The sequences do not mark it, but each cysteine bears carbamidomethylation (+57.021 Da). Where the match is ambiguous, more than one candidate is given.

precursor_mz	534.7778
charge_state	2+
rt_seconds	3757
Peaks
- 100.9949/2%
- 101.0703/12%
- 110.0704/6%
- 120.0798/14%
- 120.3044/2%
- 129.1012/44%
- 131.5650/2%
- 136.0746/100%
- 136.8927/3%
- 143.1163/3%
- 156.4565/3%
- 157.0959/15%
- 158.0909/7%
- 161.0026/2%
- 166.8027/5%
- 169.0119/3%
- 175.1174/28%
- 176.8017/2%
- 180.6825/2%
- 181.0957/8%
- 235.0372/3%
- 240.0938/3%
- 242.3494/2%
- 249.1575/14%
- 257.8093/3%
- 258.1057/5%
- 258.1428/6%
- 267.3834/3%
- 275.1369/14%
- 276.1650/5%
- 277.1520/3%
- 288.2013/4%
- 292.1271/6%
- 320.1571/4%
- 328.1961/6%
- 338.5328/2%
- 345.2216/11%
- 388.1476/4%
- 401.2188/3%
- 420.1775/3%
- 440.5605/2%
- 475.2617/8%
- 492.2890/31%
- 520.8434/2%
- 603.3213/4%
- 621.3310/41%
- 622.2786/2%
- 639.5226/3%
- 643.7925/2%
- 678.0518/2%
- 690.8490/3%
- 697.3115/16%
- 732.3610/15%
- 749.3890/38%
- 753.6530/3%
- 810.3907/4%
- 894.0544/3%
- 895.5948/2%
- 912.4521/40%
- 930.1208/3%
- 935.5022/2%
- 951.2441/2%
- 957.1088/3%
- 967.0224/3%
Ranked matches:
* [Carbamyl]-LYQEFGIR, probability 0.99
Modified residues: carbamylation on the N-terminus
Molecular formula: C49H73N13O14
Theoretical neutral mass: 1067.5400 Da
Error: +1.0 ppm
Protein's organism: Homo sapiens
Ion assignments: 101.0703 = Q immonium; 120.0798 = F immonium; 129.1012 = a1; 136.0746 = Y immonium; 157.0959 = b1; 158.0909 = y1-NH3; 175.1174 = y1; 240.0938 = int(QE-H2O); 258.1057 = int(QE); 288.2013 = y2; 292.1271 = int(YQ); 320.1571 = b2; 328.1961 = y3-NH3; 345.2216 = y3; 475.2617 = y4-NH3; 492.2890 = y4; 603.3213 = y5-H2O; 621.3310 = y5; 732.3610 = y6-NH3; 749.3890 = y6; 912.4521 = y7

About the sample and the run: Origin (species): Homo sapiens. Sample conditions: clinical group: histologically normal; time: adult; material: CD4+ T cells; extract: basic reversed-phase peptide fractionation; method: basic reversed-phase fractionation, LTQ Orbitrap Velos; fraction: 24. For digestion, trypsin was used. For these spectra the fragmentation method was HCD.